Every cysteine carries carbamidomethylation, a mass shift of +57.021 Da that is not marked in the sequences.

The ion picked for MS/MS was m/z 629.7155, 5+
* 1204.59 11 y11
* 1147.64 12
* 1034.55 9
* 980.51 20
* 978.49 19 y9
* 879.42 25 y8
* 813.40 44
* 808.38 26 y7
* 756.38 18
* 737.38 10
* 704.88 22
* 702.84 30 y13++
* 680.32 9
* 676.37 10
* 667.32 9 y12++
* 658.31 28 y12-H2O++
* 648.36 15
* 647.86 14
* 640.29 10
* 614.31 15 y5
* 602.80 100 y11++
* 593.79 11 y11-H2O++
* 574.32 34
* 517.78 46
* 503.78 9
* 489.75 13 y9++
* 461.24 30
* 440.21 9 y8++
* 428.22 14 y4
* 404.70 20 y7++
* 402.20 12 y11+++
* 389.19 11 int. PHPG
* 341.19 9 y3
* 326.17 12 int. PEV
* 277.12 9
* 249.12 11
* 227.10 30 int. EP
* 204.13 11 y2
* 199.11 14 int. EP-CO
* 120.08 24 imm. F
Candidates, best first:
1. [Acetyl]-GPHPGHQLLLFGGCNLAEPEVAGHWSHGK (confidence 0.90)
Bonds covered: 10 of 28
Protein match: Kelch domain-containing protein 9 (KLHDC9, Q8NEP7)
Residues: 199-227
Order not shown by the fragments: G1-L16, P19-E20, G23-H24, G28-K29

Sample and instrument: The sample under study is from Homo sapiens. Fragmentation = HCD.